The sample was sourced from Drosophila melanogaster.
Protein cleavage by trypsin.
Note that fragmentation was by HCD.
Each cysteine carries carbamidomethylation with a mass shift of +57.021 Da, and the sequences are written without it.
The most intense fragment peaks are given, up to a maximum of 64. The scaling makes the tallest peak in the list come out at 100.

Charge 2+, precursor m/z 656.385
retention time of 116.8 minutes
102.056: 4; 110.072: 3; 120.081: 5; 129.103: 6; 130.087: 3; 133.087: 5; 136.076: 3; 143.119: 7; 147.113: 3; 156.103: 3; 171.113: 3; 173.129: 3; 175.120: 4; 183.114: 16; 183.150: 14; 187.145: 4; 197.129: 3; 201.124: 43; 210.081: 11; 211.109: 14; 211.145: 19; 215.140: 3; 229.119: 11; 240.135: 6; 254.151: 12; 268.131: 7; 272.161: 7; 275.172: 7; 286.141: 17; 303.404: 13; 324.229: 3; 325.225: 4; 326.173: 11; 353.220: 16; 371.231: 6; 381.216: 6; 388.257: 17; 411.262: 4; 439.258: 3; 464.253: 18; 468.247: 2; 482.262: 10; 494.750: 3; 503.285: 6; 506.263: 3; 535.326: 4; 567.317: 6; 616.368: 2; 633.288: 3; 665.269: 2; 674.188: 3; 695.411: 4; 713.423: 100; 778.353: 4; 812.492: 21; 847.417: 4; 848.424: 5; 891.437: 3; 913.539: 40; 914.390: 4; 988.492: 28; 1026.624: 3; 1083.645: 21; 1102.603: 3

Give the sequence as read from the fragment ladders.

For the precursor at m/z 656.385 in charge state 2+, the neutral mass is 1310.755 Da.

y series, read from the C-terminus, starting from water plus a proton (19.018):
y1 147.113: +128.095 = K
y(n) 275.172: +128.059 = a gap (could be Q, or A + G, in either order)
y(n) 388.257: +113.085 = L/I
y(n) 503.285: +115.028 = D
y(n) 616.368: +113.083 = L/I
y(n) 713.423: +97.055 = P
y(n) 812.492: +99.069 = V
y(n) 913.539: +101.047 = T
y(n) 1026.624: +113.085 = L/I
y(n) 1083.645: +57.021 = G
Intact peptide (MH+) less the final y ion: 228.12 = a gap (could be D + L/I, or E + V, in either order)

The b series is read from the N-terminus and starts from a proton (1.007):
b2 229.119: +228.112 = a gap (could be D + L/I, or E + V, or M + P, in either order)
b3 286.141: +57.022 = G

What the steps support is <228.112>GLTVPLDL<128.059>K; they leave the rest open. Mass does not tell L from I, so L stands for either.

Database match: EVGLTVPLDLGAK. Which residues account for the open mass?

EV weighs 228.111, for the gap of 228.112.
GA weighs 128.059, for the gap of 128.059.
Peptide mass: 1310.745 Da (calculated).

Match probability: 99%
Annotated peaks: y1 at 147.113; y3 at 275.172; y4 at 388.257; y5 at 503.285; y6 at 616.368; y7 at 713.423; y8 at 812.492; y9 at 913.539; y10 at 1026.624; y11 at 1083.645; b2 at 229.119; b3 at 286.141; y1-H2O at 129.103; y1-NH3 at 130.087; y4-NH3 at 371.231; y7-H2O at 695.411; b2-H2O at 211.109; b3-H2O at 268.131; b4-H2O at 381.216; b5-H2O at 482.262; a1 at 102.056; a2 at 201.124; int. GL-CO at 143.119; int. GL at 171.113; int. PL-CO at 183.150; int. LT-CO at 187.145; int. VP at 197.129; int. PL at 211.145; int. LT at 215.140; int. GLT-H2O at 254.151; int. GLT at 272.161; int. PLD at 326.173; int. LTVP at 411.262; int. PLDL at 439.258; int. PLDLGA at 567.317